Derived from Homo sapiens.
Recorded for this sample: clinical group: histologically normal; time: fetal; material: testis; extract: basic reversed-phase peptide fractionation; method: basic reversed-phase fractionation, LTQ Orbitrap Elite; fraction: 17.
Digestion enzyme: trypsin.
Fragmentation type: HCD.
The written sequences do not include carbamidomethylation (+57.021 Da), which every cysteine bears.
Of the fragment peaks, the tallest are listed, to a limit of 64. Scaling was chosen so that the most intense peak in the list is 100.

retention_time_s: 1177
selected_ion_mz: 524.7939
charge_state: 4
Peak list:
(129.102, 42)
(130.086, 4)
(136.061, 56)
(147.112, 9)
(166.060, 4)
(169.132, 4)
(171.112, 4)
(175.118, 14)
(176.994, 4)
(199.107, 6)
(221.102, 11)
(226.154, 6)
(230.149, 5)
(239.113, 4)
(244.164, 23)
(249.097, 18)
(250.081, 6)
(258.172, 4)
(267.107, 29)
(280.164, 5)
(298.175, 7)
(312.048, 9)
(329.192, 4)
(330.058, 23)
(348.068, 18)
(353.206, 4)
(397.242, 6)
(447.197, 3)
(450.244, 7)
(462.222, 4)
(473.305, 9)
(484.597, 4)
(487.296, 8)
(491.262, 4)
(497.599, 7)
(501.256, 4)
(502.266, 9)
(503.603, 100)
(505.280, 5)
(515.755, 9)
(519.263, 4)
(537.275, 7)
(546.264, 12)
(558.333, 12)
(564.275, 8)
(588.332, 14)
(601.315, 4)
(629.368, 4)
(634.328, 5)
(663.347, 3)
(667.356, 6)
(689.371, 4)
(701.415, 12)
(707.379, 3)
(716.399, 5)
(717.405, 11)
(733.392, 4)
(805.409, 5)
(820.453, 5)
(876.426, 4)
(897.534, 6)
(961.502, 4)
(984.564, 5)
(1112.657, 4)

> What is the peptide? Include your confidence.
EHPTVVPSHKSPVLDTKPK
Certainty: firm, 99%

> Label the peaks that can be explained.
503.603 b14 3+; 129.102 y1-H2O; 267.107 b2; 244.164 y2; 249.097 b2-H2O; 588.332 y5; 546.264 b5-H2O; 701.415 y6; 717.405 y13 2+; 147.112 y1; 473.305 y4; 564.275 b5; 537.275 internal PSHKS; 298.175 internal PTV; 450.244 internal PSHK; 199.107 internal PT; 226.154 y2-H2O; 397.242 internal PTVV; 897.534 y8; 634.328 internal PSHKSP; 984.564 y9; 280.164 internal PTV-H2O; 230.149 internal TK; 239.113 a2; 171.112 internal PT-CO; 130.086 y1-NH3; 1112.657 y10; 663.347 b6; 447.197 b4-H2O

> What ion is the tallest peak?
The signal at m/z 503.603 is annotated b14 3+: the first 14 residues (EHPTVVPSHKSPVL), charge 3+.

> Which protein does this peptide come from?
Chloride channel CLIC-like protein 1 (CLCC1, Q96S66), residues 454 to 472.